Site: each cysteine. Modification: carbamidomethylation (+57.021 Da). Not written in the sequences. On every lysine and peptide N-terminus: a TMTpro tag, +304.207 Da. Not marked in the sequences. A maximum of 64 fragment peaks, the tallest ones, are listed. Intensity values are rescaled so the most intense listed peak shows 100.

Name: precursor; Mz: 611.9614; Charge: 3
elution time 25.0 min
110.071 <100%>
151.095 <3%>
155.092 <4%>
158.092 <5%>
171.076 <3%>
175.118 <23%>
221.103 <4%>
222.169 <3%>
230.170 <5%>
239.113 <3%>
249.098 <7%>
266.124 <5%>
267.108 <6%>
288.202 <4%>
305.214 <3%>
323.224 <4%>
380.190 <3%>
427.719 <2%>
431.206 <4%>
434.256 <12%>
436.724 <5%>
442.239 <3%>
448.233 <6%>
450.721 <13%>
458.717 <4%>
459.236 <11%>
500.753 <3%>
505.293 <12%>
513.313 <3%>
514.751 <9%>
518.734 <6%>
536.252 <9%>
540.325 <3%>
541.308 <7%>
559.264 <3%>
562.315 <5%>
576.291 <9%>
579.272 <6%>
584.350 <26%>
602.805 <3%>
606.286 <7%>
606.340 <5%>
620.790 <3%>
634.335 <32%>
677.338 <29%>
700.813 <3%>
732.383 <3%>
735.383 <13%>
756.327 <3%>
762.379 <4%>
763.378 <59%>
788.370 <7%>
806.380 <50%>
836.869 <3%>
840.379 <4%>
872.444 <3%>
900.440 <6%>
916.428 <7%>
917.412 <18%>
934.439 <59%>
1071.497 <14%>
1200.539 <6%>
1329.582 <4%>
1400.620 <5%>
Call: EAEEHQETQCLR [confident]
Modifications: only the fixed ones
Elemental formula: C68[13C]7H121N21[15N]2O28S
Calculated mass: 1832.8648 Da
Precursor mass error: -1.3 ppm
Neutral mass: 1832.862 Da
Residues the ladder does not order: none
Annotated peaks: immonium H = 110.071, y1-NH3 = 158.092, y1 = 175.118, EH-CO internal = 239.113, EH-H2O internal = 249.098, HQ internal = 266.124, EH internal = 267.108, y2 = 288.202, tag ion = 305.214, y3-NH3 = 431.206, b1 = 434.256, y3 = 448.233, b5²⁺ = 450.721, y7-H2O²⁺ = 458.717, b2 = 505.293, b6²⁺ = 514.751, y8²⁺ = 536.252, y4-NH3 = 559.264, y4 = 576.291, b7²⁺ = 579.272, prec-NH3³⁺ = 606.286, a3 = 606.340, b8-H2O²⁺ = 620.790, b3 = 634.335, y5 = 677.338, y11²⁺ = 700.813, a4 = 735.383, b4 = 763.378, y6-H2O = 788.370, y6 = 806.380, a5 = 872.444, b5 = 900.440, y7-H2O = 916.428, y7-NH3 = 917.412, y7 = 934.439, y8 = 1071.497, y9 = 1200.539, y10 = 1329.582, y11 = 1400.620

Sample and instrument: The sample was taken from Homo sapiens. The enzyme used for digestion was trypsin. Tandem mass spectra were obtained on Orbitrap Exploris 480 by means of HCD fragmentation.